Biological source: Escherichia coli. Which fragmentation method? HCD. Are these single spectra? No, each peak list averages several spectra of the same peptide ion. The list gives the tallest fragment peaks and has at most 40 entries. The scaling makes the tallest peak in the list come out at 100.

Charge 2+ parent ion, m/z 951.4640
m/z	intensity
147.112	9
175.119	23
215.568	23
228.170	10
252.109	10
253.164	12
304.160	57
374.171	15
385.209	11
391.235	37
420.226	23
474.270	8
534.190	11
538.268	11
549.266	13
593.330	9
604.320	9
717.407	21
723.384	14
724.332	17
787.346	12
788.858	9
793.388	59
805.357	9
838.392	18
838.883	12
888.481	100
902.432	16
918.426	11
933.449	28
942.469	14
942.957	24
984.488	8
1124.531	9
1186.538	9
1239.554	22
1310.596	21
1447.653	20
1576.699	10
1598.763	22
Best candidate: LRPC(+57.02)TGGIEPASIMDER (60%)
Interpreted peaks: y_2 = 304.160 | precursor-NH3++ = 942.957 | y_1 = 175.119 | b_15 = 1598.763 | b_2-NH3 = 253.164 | y_8 = 918.426 | b_9 = 984.488